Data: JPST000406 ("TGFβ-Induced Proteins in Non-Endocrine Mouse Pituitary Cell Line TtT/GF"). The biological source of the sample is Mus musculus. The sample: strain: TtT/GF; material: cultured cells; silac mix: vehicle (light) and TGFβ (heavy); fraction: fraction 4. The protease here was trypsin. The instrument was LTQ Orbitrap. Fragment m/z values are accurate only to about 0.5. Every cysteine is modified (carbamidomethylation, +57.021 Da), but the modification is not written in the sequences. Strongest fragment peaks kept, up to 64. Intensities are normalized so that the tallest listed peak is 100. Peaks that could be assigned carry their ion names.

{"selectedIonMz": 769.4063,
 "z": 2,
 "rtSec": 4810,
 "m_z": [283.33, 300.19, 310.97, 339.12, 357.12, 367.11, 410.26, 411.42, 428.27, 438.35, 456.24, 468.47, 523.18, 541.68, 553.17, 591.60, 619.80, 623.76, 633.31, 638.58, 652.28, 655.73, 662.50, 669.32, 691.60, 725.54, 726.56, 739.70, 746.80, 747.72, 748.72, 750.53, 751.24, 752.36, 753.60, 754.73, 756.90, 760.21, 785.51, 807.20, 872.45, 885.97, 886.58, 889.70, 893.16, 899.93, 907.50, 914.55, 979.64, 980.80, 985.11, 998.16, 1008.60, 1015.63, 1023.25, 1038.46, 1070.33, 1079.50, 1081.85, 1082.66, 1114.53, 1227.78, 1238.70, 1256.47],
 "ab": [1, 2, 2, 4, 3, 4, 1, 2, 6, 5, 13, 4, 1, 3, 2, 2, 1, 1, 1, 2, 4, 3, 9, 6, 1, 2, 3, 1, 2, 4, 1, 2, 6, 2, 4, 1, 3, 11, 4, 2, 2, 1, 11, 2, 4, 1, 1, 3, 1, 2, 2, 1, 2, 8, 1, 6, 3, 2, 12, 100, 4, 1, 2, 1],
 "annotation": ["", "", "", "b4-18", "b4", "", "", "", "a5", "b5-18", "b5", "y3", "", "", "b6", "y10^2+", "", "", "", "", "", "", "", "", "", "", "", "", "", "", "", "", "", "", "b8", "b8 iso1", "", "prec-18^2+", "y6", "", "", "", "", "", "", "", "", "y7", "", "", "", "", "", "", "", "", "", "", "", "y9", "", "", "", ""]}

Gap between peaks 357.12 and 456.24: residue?
Spacing 99.12 -> valine (V), residue mass 99.07.

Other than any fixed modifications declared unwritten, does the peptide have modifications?
Yes. To report: a heavy SILAC label on R14.

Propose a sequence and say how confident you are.
AEVGVPAEFGIWTR(+6)
Confidence: 99%

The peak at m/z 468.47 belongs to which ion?
At m/z 468.47 the ion is y3, which denotes the last 3 residues (WTR), charge 1+.

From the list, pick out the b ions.
b4, b5, b6 and b8.

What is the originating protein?
Filamin-A (Flna, Q8BTM8), residues 2251 to 2264.

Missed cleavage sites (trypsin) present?
None.